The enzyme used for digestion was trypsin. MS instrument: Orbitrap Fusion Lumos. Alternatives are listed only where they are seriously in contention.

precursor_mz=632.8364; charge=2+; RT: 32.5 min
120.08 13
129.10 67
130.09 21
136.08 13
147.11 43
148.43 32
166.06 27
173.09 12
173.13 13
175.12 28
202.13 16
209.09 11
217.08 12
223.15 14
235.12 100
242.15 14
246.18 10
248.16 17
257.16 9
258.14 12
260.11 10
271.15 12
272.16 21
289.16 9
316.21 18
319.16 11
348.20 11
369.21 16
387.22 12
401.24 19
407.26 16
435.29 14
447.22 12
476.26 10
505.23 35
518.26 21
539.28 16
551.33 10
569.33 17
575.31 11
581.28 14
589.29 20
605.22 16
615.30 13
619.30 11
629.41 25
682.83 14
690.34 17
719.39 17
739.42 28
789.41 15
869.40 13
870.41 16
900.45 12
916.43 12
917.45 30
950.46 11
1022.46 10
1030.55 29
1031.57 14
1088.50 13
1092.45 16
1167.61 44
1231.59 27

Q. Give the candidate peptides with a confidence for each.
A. PHIQVATAQGDK 99%

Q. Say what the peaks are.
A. 147.11 -> y1, 319.16 -> y3, 447.22 -> y4, 518.26 -> y5, 619.30 -> y6, 690.34 -> y7, 789.41 -> y8, 1030.55 -> y10, 1167.61 -> y11, 235.12 -> b2, 348.20 -> b3, 476.26 -> b4, 129.10 -> y1-H2O, 130.09 -> y1-NH3, 900.45 -> y9-NH3, 575.31 -> y11-H2O++

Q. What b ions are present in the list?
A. b2, b3 and b4.

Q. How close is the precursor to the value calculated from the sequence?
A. Against the calculated m/z of 632.8359, the error is +0.9 ppm.

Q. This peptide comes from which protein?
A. Uncharacterized protein (g.33059, A0A1B6FP92, Cuerna arida), residues 130 to 141.

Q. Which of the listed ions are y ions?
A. y1, y3, y4, y5, y6, y7, y8, y10 and y11.